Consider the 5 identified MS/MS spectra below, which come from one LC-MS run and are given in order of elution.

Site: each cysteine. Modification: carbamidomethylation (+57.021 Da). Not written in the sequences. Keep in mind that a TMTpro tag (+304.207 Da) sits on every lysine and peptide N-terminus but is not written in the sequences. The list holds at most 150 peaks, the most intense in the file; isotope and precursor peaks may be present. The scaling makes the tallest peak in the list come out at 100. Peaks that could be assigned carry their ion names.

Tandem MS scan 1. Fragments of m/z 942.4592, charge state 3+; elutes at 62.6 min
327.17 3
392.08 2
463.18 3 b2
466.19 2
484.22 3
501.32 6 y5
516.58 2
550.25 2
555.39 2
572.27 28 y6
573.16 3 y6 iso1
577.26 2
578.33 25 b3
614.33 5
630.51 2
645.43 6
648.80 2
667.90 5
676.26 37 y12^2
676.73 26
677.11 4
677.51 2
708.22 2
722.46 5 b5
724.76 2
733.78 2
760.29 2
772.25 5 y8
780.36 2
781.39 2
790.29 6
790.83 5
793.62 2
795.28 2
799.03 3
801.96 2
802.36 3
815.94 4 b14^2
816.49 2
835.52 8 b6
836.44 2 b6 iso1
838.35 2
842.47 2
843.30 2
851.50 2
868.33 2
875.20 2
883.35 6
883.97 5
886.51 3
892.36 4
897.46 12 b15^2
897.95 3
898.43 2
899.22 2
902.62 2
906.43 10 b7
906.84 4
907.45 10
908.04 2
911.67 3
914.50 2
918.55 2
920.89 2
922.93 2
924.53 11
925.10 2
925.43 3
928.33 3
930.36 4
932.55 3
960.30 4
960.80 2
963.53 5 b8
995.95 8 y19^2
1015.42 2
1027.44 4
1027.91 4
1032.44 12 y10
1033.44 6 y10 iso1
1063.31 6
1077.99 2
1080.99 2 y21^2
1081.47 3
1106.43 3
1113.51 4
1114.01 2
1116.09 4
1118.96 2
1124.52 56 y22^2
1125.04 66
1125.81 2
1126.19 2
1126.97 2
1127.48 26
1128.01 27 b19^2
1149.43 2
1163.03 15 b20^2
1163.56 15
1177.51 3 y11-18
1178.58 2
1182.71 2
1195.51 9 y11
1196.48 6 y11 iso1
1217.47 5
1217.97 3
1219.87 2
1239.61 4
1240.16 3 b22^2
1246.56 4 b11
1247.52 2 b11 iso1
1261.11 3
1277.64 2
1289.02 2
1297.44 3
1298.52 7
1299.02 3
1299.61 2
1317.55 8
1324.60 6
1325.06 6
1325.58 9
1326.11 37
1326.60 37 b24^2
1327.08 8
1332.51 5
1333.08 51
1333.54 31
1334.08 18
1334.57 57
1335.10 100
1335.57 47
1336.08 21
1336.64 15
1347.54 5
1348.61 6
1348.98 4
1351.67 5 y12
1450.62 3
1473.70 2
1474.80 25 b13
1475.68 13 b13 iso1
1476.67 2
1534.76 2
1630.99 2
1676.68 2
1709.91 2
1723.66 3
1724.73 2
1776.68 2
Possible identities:
- SADSGLAGPGELDRYPYAEAPGGDR: confident
Mods: only the fixed ones; Matched intensity: 31%

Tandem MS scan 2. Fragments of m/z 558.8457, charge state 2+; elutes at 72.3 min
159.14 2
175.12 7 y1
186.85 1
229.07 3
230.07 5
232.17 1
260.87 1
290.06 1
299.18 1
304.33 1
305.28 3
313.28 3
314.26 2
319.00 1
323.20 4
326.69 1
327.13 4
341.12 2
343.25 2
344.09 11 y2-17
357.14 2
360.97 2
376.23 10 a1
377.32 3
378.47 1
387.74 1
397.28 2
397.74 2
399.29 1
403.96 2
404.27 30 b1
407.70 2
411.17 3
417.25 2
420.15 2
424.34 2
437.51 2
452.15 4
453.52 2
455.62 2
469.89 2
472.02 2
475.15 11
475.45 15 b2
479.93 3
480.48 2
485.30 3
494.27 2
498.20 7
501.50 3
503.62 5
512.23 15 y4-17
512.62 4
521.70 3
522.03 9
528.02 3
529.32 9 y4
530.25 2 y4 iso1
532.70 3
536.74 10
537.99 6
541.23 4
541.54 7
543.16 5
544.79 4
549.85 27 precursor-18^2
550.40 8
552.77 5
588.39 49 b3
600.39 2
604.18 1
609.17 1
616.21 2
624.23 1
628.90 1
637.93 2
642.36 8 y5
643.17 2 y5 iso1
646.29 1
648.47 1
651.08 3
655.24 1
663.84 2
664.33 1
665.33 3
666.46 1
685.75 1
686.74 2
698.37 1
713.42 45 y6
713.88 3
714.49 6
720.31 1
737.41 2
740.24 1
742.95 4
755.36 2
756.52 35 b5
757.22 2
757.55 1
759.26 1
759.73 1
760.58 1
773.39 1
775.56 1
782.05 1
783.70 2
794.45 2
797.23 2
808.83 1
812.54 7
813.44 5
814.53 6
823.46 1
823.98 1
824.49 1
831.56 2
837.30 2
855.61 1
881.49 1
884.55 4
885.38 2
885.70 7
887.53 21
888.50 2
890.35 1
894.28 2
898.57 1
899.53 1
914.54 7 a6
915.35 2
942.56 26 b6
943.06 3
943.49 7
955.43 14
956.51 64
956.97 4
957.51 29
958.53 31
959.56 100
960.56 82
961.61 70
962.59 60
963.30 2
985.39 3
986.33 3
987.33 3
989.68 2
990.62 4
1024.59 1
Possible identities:
- VALPAWR: fairly confident
Mods: only the fixed ones; Matched intensity: 27%

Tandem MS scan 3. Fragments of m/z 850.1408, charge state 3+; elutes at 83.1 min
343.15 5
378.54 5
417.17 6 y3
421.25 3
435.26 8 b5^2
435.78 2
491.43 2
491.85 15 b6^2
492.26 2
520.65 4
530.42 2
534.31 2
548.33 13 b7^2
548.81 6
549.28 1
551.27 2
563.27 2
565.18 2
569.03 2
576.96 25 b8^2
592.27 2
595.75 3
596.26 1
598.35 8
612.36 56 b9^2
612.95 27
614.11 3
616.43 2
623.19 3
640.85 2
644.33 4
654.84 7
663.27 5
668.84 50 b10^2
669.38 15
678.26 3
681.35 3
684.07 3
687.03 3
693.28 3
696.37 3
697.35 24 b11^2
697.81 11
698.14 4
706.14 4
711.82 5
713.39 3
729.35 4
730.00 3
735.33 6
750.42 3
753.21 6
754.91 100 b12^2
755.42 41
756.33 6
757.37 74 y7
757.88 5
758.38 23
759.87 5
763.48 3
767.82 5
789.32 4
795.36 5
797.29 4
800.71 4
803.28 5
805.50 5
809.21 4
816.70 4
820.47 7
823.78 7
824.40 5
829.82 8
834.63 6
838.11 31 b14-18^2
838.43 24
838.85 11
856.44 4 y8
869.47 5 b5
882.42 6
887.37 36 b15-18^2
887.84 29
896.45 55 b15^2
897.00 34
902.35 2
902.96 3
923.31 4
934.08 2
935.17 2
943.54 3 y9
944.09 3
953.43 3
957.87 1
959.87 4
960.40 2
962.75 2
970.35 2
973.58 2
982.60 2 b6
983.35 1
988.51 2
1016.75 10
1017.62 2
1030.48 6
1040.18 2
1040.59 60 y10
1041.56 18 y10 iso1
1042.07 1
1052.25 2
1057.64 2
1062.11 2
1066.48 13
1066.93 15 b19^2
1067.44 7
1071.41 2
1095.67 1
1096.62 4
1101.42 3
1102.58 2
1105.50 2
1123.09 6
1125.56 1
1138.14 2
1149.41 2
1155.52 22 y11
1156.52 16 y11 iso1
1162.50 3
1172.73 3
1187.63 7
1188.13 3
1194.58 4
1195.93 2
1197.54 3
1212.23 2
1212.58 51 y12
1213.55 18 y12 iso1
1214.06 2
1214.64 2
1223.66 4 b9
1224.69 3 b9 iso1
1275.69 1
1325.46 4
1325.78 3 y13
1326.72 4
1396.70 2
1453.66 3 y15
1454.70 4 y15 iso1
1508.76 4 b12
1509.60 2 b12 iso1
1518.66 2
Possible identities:
- QHDAILLGAIGDPSVPSGVLER: confident
Mods: only the fixed ones; Matched intensity: 55%

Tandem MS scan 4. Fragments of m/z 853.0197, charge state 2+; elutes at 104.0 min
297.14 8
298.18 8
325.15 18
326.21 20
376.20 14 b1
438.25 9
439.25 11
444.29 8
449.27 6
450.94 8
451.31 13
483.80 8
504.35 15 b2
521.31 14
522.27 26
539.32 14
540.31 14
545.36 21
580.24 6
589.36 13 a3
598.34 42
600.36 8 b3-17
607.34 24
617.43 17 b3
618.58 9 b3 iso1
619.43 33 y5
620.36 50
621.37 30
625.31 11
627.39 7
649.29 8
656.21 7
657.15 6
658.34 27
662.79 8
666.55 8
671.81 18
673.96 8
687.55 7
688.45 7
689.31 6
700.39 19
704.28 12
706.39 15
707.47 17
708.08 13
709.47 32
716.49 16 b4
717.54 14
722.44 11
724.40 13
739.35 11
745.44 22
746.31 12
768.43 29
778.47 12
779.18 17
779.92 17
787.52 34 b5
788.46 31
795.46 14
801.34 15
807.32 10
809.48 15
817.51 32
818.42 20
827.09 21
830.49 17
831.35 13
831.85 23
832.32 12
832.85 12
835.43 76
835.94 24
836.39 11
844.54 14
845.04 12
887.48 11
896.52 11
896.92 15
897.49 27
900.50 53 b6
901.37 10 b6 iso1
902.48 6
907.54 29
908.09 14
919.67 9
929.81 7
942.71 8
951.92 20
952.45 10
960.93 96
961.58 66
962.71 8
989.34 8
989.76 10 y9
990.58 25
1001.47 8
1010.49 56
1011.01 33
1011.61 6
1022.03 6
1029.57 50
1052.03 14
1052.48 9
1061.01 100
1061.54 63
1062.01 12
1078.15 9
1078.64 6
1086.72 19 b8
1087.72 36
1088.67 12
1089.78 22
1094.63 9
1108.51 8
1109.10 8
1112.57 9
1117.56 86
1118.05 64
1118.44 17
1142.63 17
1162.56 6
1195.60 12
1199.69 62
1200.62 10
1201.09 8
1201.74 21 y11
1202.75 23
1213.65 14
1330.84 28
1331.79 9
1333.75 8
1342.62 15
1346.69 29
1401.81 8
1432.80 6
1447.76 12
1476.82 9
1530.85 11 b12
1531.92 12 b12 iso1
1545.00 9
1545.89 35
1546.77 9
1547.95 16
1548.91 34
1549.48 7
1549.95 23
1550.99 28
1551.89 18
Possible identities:
- AQLVALADFVVVR: fairly confident
Mods: only the fixed ones; Matched intensity: 10%

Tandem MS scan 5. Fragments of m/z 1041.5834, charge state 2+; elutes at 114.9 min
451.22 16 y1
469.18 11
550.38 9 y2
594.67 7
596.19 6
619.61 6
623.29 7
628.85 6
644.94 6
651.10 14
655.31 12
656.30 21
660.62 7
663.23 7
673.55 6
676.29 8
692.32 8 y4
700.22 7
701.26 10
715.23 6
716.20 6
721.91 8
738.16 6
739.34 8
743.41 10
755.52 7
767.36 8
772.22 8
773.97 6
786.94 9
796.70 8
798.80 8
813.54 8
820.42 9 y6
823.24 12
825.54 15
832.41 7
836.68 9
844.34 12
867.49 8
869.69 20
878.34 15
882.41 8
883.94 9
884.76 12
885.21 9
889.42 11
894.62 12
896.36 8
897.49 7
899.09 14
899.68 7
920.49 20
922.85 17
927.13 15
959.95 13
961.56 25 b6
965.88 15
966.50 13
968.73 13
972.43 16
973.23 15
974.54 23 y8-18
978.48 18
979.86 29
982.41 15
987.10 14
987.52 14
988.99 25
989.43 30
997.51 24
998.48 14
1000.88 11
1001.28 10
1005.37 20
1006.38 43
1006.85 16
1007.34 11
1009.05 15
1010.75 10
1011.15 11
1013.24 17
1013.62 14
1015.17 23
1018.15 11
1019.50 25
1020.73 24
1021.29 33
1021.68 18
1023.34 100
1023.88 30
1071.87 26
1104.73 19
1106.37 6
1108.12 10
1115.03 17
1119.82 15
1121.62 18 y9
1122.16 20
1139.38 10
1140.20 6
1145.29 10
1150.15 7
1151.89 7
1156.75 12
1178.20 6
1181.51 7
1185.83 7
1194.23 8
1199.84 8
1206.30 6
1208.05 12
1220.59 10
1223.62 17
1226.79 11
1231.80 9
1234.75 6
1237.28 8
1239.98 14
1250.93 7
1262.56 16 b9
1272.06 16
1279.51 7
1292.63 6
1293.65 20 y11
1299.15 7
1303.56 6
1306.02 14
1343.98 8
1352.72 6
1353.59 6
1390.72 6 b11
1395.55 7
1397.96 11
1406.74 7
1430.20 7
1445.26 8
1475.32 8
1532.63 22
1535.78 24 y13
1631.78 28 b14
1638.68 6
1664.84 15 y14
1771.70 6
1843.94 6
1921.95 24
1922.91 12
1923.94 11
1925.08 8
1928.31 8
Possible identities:
- LELEGDEATGAAAVK: fairly confident
Mods: only the fixed ones; Matched intensity: 11%

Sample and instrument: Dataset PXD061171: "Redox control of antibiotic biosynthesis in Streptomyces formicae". The analysed material came from Streptomyces formicae. The study examines how the formicamycin biosynthetic gene cluster in Streptomyces formicae is regulated by its pathway-specific regulators, including the redox-sensitive MarR-family repressor ForJ. Whole-cell proteomics compared wild type with a forJ deletion mutant grown on solid medium, using TMT16plex multiplexing with high-pH reversed-phase fractionation. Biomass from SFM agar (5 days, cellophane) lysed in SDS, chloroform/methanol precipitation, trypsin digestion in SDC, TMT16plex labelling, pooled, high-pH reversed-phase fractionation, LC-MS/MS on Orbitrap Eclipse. The peptides come from proteins digested with trypsin. Mass spectrometer: Orbitrap Eclipse. Fragmentation method: CID. MS2 resolution: low (0.5 m/z tolerance).